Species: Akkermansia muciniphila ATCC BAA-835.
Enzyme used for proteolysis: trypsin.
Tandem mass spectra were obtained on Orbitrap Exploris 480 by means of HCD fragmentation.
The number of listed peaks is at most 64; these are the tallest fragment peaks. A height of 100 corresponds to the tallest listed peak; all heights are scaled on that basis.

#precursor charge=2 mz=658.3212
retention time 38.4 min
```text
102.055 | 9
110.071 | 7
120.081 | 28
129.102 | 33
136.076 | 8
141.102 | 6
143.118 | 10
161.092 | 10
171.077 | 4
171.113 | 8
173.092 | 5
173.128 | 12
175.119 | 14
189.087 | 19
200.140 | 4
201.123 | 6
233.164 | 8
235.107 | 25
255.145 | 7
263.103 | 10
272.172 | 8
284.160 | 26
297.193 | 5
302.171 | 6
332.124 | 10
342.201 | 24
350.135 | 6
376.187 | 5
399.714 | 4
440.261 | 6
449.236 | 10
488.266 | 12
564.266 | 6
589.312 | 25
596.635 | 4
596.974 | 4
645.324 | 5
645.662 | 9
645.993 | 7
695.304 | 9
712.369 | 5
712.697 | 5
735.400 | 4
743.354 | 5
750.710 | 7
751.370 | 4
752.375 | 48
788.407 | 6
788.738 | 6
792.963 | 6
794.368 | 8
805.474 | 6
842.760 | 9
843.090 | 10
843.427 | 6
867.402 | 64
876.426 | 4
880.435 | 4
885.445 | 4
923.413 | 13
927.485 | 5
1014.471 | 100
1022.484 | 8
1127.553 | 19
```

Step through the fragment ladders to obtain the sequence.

The neutral mass is 1314.628 Da for the 2+ precursor at m/z 658.3212.

In the y series, reading runs from the C-terminus and begins at water plus a proton (19.018):
y1 175.119: +156.101 = R
y2 272.172: +97.053 = P
y4 488.266: +216.094 = perhaps C + L/I, or D + T, or E + S (order unknown)
y5 589.312: +101.046 = T
y6 752.375: +163.063 = Y
y7 867.402: +115.027 = D
y8 1014.471: +147.069 = F
y9 1127.553: +113.082 = L/I
The last y ion falls 188.08 short of MH+, which corresponds to perhaps S + T (order unknown)

The b ladder begins at 1.007 (a proton) and is read from the N-terminus:
b2 189.087: +188.080 = perhaps G + M, or S + T (order unknown)
b3 302.171: +113.084 = L/I
b4 449.236: +147.065 = F
b5 564.266: +115.030 = D

The steps fix <gap 188.080>LFDYT<gap 216.094>PR, where a mass stands for residues that they leave open. Each L may be isoleucine.

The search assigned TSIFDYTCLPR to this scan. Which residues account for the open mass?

TS accounts for the 188.080 gap (calc. 188.080).
CL accounts for the 216.094 gap (calc. 216.093).
Its calculated mass is 1314.628 Da, and the precursor gives 1314.628.

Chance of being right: 99%
Peak assignments: 175.119 [y1] | 272.172 [y2] | 488.266 [y4] | 589.312 [y5] | 752.375 [y6] | 867.402 [y7] | 1014.471 [y8] | 1127.553 [y9] | 189.087 [b2] | 302.171 [b3] | 449.236 [b4] | 564.266 [b5] | 255.145 [y2-NH3] | 171.077 [b2-H2O] | 284.160 [b3-H2O] | 161.092 [a2] | 173.128 [internal SI-CO] | 201.123 [internal SI] | 235.107 [internal FD-CO] | 263.103 [internal FD] | 376.187 [internal IFD] | 120.081 [imm. F] | 136.076 [imm. Y]